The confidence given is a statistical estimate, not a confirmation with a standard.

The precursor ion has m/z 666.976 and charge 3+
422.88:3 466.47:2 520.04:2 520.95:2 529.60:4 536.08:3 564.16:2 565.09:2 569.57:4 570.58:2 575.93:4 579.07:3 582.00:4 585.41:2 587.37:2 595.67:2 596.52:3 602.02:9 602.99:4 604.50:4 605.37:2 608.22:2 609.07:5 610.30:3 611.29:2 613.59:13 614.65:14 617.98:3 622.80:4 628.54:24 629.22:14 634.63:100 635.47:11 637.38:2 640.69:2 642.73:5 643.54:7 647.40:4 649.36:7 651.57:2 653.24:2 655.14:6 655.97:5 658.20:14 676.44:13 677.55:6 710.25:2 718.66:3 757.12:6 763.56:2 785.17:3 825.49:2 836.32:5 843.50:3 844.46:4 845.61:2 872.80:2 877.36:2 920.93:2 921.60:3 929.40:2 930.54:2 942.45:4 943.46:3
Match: ASSGKSS[Phospho]PFKVS[Phospho]PLSFGR
Probability correct: 55%
Other candidates: ASSGKS[Phospho]SPFKVS[Phospho]PLSFGR 30%; ASS[Phospho]GKSSPFKVS[Phospho]PLSFGR 10%
The site of the modification is ambiguous.
Observed mass: 1997.906 Da
Peak annotations (top candidate): precursor-H3PO4 3+ = 634.63, y11 2+ = 658.20, y16 3+ = 614.65, b12-H3PO4 2+ = 613.59, y6 = 676.44, y6 M+1 = 677.55, y8-H3PO4 = 844.46, y8 = 942.45, y7 = 843.50, y8 M+1 = 943.46, b7-H3PO4 = 587.37, b9 = 929.40, y8-H3PO4 M+1 = 845.61

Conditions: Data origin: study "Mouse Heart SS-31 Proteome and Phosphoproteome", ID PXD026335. In terms of species, the sample is from Mus musculus. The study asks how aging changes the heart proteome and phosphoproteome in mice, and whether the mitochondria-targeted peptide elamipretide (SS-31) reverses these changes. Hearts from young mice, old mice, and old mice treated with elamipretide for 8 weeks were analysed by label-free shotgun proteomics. Experimental condition: material: heart; extract: phosphopeptide enrichment (Fe-IMAC); method: LTQ Orbitrap Velos, CID ion trap MS/MS. The proteins were cleaved with trypsin. Peptides were fragmented with CID. Low-resolution MS/MS; allow 0.5 m/z on fragment masses.